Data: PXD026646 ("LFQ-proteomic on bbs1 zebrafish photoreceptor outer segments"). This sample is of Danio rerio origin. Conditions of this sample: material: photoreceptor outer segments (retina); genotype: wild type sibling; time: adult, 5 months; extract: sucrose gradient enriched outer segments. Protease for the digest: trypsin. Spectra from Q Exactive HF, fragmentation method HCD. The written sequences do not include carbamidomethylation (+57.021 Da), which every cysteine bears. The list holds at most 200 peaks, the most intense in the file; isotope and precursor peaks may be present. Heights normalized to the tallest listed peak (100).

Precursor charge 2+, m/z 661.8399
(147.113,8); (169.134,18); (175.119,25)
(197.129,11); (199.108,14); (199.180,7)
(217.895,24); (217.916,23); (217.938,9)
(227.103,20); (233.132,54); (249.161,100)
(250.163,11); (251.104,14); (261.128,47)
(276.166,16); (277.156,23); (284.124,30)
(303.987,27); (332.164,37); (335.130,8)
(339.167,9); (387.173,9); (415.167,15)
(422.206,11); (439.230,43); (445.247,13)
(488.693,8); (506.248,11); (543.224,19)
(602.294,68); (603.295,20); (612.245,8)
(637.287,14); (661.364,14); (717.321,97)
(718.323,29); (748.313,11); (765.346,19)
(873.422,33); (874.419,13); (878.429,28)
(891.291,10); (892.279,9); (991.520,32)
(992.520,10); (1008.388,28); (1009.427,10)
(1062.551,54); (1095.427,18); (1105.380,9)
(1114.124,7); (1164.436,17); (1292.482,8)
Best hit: M(ox)LALIQMETEK
Confidence: confident, 99%
Mods: oxidation on M1; Molecular formula: C56H99N13O19S2; Precursor error: +2.3 ppm; Share of listed intensity explained: 28%; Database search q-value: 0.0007; Protein match: NADH dehydrogenase [ubiquinone] 1 beta subcomplex subunit 5, mitochondrial isoform X1 (ndufb5, A0AC58JSR1); Residues: 186-196; Protein's organism: Danio rerio; Observed mass: 1321.665 Da; Order not fixed by the main ion series: M1-L2, E8-E10
Marked peaks: 147.11 y1; 197.13 b2-CH4SO; 233.13 a2; 261.13 b2; 332.16 b3; 445.25 b4; 506.25 y4; 637.29 y5; 748.31 y6-NH3; 765.35 y6; 878.43 y7; 991.52 y8; 992.52 y8 isotope; 1062.55 y9